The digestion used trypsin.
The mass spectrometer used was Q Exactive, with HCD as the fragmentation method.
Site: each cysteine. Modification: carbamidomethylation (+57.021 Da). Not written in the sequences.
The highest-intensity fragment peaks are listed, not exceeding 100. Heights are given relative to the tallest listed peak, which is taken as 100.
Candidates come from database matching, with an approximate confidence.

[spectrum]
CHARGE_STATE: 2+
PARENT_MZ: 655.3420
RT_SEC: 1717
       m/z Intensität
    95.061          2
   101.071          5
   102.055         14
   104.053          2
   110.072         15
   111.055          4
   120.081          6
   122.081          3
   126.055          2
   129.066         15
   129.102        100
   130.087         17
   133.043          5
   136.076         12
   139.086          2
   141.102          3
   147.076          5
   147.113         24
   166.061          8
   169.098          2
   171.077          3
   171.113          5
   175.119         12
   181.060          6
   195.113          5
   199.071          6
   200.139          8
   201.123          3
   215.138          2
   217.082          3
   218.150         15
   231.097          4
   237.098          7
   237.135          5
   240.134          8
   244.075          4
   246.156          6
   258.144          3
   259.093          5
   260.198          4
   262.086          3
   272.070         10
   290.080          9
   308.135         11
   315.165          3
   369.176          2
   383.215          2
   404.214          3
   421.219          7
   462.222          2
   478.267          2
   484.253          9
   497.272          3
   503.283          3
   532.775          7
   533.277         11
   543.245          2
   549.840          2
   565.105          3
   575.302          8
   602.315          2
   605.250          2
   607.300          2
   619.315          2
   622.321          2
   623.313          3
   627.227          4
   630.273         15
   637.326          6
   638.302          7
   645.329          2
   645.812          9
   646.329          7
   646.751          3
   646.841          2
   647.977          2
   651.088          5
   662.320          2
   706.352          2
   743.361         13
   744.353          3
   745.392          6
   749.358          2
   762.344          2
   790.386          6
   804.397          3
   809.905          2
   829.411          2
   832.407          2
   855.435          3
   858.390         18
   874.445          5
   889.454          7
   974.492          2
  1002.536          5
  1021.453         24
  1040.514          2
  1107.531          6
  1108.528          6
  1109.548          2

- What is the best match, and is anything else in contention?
  [+27.9949]-HAALVSQPETTK (very likely, 90%)

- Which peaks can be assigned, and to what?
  {"imm(Q)": 101.071, "imm(E)": 102.055, "imm(H)": 110.072, "y1-H2O": 129.102, "y1-NH3": 130.087, "y1": 147.113, "b1": 166.061, "b2": 237.098, "b3": 308.135, "b4": 421.219, "y5": 575.302, "precursor-H2O²⁺": 646.329, "y7": 790.386, "y8": 889.454, "y9": 1002.536}

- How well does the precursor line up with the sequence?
  Error +1.6 ppm vs. calculated m/z 655.3410.

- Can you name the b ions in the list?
  b1, b2, b3 and b4.

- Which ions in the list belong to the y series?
  y1, y5, y7, y8 and y9.

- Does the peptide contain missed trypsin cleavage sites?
  No, none.